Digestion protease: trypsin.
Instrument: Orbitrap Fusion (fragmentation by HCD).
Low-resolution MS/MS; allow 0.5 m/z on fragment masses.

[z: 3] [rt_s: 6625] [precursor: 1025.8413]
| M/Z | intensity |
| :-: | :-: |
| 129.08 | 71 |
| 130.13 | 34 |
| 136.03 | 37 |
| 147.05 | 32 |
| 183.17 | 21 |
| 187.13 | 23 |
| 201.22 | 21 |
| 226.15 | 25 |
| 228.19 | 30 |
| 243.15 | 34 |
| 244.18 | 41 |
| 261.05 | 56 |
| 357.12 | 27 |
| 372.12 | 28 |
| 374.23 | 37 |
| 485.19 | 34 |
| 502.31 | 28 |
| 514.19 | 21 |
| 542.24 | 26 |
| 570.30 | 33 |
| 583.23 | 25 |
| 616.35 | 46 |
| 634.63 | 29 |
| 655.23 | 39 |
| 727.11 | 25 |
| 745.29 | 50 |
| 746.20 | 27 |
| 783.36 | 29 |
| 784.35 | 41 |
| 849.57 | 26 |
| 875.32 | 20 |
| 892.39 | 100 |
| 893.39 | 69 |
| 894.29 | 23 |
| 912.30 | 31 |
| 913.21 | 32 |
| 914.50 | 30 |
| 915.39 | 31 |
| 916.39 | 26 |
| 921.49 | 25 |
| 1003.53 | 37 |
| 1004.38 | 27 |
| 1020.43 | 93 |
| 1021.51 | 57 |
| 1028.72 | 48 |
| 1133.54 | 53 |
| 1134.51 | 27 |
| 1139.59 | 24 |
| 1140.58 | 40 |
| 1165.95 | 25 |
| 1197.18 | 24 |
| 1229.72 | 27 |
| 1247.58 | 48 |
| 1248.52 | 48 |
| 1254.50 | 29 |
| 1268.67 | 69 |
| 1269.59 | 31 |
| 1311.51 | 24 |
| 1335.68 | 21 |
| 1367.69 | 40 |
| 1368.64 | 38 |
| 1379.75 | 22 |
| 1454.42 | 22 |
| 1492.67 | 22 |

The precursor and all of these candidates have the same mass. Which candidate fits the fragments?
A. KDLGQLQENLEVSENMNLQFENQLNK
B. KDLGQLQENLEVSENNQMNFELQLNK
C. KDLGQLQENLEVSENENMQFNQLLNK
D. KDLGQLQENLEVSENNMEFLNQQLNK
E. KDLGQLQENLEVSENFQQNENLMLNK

KDLGQLQENLEVSENMNLQFENQLNK (A).

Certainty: 99%
Labelled peaks:
y7: 892.39
y8: 1020.43
y1-18: 129.08
y7 iso1: 893.39
b11: 1268.67
y8 iso1: 1021.51
y2: 261.05
y9: 1133.54
y6: 745.29
b18^2: 1028.72
y10: 1247.58
y5: 616.35
b2: 244.18
b12: 1367.69
b6: 655.23
b12 iso1: 1368.64
y3: 374.23
y2-18: 243.15
b10^2: 570.30
y1: 147.05
b11 iso1: 1269.59
b16^2: 915.39
b8: 912.30
b7: 783.36
b11^2: 634.63
y4: 502.31
y6 iso1: 746.20
y9 iso1: 1134.51
b3: 357.12
b5: 542.24
b15^2: 849.57
b2-18: 226.15
b20^2: 1165.95
b10: 1139.59
y12: 1492.67
b9^2 or a5: 514.19
y7-17: 875.32